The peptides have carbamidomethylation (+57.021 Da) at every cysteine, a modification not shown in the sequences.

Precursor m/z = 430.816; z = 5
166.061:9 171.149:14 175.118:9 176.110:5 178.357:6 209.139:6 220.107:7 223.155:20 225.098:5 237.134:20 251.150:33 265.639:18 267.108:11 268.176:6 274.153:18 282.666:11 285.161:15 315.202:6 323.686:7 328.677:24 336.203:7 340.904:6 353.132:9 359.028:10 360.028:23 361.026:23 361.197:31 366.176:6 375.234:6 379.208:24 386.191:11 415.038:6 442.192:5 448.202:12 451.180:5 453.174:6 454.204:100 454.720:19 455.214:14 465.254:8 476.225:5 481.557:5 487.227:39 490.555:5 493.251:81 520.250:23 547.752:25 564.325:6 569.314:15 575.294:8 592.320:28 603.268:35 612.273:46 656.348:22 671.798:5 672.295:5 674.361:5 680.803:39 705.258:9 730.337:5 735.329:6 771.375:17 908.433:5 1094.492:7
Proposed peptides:
1. HIQNVVVHEGEHDSHGSIR | 99%
Bond coverage: 14 of 18 | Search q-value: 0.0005 | Protein match: AT4G23670 protein (At4g23670, Q9SUR0) | Protein's organism: Arabidopsis thaliana | Specificity: one end was not made by the enzyme
Ions assigned: 175.118 [y1], 375.234 [y3], 569.314 [y5], 285.161 [y5²⁺], 656.348 [y6], 328.677 [y6²⁺], 771.375 [y7], 386.191 [y7²⁺], 908.433 [y8], 454.720 [y8²⁺], 1094.492 [y10], 547.752 [y10²⁺], 612.273 [y11²⁺], 680.803 [y12²⁺], 454.204 [y12³⁺], 730.337 [y13²⁺], 487.227 [y13³⁺], 520.250 [y14³⁺], 251.150 [b2], 379.208 [b3], 493.251 [b4], 592.320 [b5], 603.268 [y11-H2O²⁺], 671.798 [y12-H2O²⁺], 672.295 [y12-NH3²⁺], 361.197 [b3-H2O], 476.225 [b4-NH3], 575.294 [b5-NH3], 674.361 [b6-NH3], 223.155 [a2], 465.254 [a4], 564.325 [a5], 209.139 [internal VH-CO], 225.098 [internal SH], 237.134 [internal VH], 267.108 [internal HE], 336.203 [internal VVH], 366.176 [internal VHE], 453.174 [internal HEGE]

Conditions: Derived from Arabidopsis thaliana. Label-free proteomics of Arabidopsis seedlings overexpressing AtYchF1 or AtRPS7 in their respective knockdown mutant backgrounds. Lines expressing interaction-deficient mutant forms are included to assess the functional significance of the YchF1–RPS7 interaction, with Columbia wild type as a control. Experimental condition: material: whole seedlings; time: 11 days old. The proteins had been digested by trypsin. Acquisition details: instrument Orbitrap Fusion Lumos, fragmentation HCD.